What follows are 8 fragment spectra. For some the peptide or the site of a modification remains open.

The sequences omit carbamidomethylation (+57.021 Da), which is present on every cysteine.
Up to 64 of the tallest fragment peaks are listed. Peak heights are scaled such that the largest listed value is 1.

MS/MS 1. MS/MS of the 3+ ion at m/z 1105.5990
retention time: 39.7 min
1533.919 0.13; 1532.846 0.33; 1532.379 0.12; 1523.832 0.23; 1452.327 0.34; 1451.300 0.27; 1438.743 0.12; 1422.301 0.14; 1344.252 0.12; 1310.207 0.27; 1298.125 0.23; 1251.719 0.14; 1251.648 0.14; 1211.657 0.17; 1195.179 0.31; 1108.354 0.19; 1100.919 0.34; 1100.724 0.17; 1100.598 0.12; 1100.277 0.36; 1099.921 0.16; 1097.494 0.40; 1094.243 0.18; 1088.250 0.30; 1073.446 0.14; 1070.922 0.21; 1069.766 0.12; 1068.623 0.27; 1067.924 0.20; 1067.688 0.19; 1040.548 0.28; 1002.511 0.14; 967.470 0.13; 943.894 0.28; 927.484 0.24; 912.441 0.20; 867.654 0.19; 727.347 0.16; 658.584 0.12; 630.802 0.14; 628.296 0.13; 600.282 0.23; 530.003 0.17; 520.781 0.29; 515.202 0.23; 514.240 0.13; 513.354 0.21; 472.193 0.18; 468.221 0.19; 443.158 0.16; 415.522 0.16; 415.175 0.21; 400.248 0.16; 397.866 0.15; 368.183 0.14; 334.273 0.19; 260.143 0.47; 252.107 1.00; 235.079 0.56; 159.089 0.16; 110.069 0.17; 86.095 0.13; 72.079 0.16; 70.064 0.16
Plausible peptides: {"NHYGGVVSLIPIVLDLMKEWIAHSEKLPR": "high, 90%"}
Modified residues: none
Calculated mass: 3313.8009 Da
Precursor error: -7.8 ppm
Neutral mass: 3313.775 Da
Marked peaks: 70.064 = imm(P); 72.079 = imm(V); 86.095 = imm(L/I); 110.069 = imm(H); 159.089 = imm(W); 235.079 = b2-NH3+; 252.107 = b2+; 415.175 = b3+; 472.193 = b4+; 513.354 = y4+; 520.781 = b10++; 628.296 = b6+; 727.347 = b7+; 927.484 = b9+; 1040.548 = b10+; 1099.921 = precursor-NH3+++; 1344.252 = y23++; 1422.301 = y25++; 1523.832 = y27-NH3++; 1532.379 = y27++

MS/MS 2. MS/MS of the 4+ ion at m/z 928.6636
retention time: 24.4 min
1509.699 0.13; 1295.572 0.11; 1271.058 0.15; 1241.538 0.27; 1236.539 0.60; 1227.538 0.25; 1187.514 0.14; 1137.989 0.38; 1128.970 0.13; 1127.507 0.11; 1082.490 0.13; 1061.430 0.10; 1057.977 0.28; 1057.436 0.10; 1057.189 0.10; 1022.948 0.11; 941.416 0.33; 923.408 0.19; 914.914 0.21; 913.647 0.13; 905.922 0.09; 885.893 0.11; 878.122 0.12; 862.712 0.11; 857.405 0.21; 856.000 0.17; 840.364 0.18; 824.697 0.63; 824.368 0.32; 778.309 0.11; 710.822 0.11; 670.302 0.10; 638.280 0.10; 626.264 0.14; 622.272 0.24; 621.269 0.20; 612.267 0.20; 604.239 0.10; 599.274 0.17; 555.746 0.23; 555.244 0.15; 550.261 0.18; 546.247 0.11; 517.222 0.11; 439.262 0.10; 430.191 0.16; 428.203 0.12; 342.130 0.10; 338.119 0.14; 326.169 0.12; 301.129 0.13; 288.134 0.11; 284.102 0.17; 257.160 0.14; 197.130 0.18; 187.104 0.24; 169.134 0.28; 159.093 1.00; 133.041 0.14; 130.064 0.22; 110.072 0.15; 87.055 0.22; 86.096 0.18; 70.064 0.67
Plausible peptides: {"DVLHCTNTWNPVCATDDITYHNICTFCQQK": "low, 60%", "another sequence or form": "low, 40%"}
Neutral mass: 3710.625 Da
Marked peaks: 70.064 = imm(P); 86.096 = imm(L/I); 87.055 = imm(N); 110.072 = imm(H); 159.093 = imm(W); 169.134 = PV-CO internal; 187.104 = a2+; 197.130 = PV internal; 257.160 = y2-H2O+; 288.134 = TW internal; 301.129 = WN internal; 555.244 = b9-H2O++; 555.746 = b9-NH3++; 612.267 = b10-H2O++; 621.269 = b10++; 710.822 = b12-NH3++; 824.368 = y20+++; 824.697 = y20+++ isotope; 840.364 = b7+; 923.408 = b8-H2O+; 941.416 = b8+; 1057.977 = y17++; 1127.507 = b9+; 1128.970 = y18-H2O++; 1137.989 = y18++; 1187.514 = y19++; 1227.538 = y20-NH3++; 1241.538 = b10+

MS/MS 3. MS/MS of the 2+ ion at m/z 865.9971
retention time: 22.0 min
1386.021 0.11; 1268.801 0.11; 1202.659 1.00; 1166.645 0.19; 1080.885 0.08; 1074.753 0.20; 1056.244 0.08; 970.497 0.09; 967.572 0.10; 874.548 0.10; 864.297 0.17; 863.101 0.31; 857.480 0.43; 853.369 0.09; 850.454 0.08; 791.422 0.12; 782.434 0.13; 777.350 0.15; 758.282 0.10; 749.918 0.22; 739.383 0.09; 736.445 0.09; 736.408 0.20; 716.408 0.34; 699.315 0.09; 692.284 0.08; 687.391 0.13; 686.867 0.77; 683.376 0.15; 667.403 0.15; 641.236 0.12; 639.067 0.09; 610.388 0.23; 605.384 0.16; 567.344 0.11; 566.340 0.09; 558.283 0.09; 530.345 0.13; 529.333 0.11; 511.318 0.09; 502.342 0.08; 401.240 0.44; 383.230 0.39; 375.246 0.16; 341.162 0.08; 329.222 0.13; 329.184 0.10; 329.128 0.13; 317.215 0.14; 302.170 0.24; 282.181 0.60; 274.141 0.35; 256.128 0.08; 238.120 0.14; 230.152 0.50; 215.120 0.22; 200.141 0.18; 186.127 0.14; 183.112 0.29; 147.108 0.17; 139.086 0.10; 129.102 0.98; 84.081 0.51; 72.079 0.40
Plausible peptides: {"VTVTKPCAPIVTFGIK": "high, 90%"}
Modified residues: only the fixed ones
Calculated mass: 1729.9801 Da
Precursor error: -0.2 ppm
Neutral mass: 1729.980 Da
Marked peaks: 72.079 = imm(V); 84.081 = imm(K-NH3); 129.102 = y1-H2O+; 183.112 = b2-H2O+; 282.181 = b3-H2O+; 302.170 = TVT internal; 317.215 = y3+; 329.128 = PCA internal; 383.230 = b4-H2O+; 401.240 = b4+; 511.318 = b5-H2O+; 529.333 = b5+; 716.408 = y13++; 736.408 = b14++; 857.480 = precursor-NH3++; 874.548 = y8+; 1166.645 = b11+; 1202.659 = y11+

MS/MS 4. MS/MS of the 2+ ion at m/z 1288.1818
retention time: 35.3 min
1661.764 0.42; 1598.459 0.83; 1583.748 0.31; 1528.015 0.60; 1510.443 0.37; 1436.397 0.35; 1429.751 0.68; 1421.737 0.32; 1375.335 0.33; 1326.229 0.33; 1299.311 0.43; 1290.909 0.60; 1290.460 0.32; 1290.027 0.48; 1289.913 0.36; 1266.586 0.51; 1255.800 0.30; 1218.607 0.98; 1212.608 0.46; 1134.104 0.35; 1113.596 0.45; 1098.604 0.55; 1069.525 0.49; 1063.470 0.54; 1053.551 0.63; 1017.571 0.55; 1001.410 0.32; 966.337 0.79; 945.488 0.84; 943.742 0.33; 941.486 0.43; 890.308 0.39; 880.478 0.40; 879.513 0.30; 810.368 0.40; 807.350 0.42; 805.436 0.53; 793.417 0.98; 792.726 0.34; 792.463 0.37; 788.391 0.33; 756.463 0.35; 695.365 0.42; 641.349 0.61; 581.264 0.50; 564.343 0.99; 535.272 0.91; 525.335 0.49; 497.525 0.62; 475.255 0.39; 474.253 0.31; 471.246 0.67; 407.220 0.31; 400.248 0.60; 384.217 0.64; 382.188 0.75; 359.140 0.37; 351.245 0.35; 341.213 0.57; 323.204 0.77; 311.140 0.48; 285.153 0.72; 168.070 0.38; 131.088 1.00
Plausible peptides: {"FYAAQIVLTFEYLHSLDLIYR": "high, 90%"}
Modified residues: none
Calculated mass: 2574.3522 Da
Precursor error: -1.2 ppm
Neutral mass: 2574.349 Da
Marked peaks: 311.140 = b2+; 564.343 = y4+; 581.264 = b5+; 792.463 = y6+; 793.417 = b7+; 941.486 = y15++; 1053.551 = y17-NH3++; 1421.737 = y11+

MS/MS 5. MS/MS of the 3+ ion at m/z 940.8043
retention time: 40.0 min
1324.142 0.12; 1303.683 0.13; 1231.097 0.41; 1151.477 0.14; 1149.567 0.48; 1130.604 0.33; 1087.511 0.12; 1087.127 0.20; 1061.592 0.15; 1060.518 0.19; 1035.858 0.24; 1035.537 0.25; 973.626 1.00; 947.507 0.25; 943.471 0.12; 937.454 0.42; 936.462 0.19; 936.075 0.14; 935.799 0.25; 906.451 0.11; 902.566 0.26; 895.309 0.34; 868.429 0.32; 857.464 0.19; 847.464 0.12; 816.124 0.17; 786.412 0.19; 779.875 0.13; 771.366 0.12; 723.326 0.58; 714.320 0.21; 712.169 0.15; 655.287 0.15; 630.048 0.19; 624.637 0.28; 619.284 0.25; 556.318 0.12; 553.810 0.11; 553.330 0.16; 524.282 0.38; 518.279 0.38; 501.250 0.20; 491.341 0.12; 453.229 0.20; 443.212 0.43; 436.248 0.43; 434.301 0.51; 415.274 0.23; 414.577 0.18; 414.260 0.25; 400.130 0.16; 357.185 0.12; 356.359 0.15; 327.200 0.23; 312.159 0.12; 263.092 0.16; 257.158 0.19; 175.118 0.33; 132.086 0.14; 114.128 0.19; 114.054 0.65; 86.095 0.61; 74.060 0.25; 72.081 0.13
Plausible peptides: {"(ac)-AELSQMERDLETIINVFHQYSVR": "moderate, 80%", "(ac)-AELSQMERDIETIINVFHQYSVR": "very low, 10%"}
I/L variants: identical fragment masses.
Neutral mass: 2819.391 Da
Marked peaks for the first candidate: 72.081 = imm(V); 74.060 = imm(T); 86.095 = imm(L/I); 114.054 = b1+; 175.118 = y1+; 257.158 = y2-NH3+; 327.200 = INV internal; 443.212 = b4+; 518.279 = y8++; 524.282 = y4+; 714.320 = b12-H2O++; 723.326 = b12++; 771.366 = b13-NH3++; 779.875 = b13++; 936.462 = y7+; 1035.537 = y8+; 1149.567 = y9+

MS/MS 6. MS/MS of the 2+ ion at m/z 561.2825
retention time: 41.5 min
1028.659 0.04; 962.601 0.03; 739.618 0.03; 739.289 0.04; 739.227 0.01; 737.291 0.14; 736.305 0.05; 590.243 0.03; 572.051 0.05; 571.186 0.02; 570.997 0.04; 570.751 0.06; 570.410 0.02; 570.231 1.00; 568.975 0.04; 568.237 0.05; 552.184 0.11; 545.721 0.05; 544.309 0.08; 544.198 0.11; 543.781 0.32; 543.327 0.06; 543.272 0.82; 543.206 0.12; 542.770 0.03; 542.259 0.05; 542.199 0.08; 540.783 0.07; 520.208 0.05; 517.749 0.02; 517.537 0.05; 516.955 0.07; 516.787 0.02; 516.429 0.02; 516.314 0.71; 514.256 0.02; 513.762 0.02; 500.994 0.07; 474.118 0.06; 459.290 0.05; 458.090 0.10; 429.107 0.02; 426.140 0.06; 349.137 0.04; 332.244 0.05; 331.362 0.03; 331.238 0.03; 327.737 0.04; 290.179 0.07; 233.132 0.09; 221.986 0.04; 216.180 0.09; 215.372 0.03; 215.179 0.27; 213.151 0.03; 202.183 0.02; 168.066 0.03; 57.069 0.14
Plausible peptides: unknown
Neutral mass: 1120.550 Da

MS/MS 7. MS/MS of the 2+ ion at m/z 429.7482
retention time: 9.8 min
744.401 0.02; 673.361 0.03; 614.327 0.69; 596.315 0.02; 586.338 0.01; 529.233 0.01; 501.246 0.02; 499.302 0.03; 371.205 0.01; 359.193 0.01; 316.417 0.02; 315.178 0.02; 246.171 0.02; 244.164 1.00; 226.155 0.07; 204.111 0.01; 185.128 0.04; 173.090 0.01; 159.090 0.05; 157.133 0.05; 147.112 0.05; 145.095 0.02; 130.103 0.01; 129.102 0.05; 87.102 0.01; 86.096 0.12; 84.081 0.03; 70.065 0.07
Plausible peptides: {"IAWKDPK as its M+1 isotope": "high, 85%", "another sequence or form": "very low, 15%"}
Modified residues: none
Calculated mass: 856.4807 Da
Neutral mass: 857.482 Da (M+1 peak)
Marked peaks: 70.065 = imm(P); 84.081 = imm(K-NH3); 86.096 = imm(L/I); 129.102 = y1-H2O+; 147.112 = y1+; 157.133 = a2+; 159.090 = imm(W); 185.128 = b2+; 226.155 = y2-H2O+; 244.164 = y2+; 315.178 = WK internal; 359.193 = y3+; 371.205 = b3+; 499.302 = b4+; 501.246 = AWKD internal; 596.315 = b5-H2O+; 614.327 = b5+; 673.361 = y5+; 744.401 = y6+

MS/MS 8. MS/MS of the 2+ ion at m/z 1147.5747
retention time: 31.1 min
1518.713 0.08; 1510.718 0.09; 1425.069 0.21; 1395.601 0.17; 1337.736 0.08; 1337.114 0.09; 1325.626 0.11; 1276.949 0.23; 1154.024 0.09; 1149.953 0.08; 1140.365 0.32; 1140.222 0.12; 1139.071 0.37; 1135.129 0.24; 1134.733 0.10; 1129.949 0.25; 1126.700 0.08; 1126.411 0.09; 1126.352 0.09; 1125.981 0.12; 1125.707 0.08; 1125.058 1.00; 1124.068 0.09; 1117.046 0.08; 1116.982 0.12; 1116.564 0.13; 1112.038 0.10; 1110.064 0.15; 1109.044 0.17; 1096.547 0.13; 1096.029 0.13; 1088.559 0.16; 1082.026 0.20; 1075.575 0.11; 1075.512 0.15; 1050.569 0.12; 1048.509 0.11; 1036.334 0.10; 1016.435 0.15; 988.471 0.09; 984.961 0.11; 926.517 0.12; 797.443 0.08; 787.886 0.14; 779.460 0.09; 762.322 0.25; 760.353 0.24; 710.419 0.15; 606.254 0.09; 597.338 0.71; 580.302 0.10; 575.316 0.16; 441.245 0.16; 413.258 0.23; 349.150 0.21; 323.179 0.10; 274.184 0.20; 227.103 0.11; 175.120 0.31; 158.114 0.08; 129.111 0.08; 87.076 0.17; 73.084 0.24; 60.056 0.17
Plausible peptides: unassigned
Neutral mass: 2293.135 Da

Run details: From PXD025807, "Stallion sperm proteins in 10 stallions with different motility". Taxonomy: Equus caballus. Digestion was done with trypsin. Fragmentation used: CID.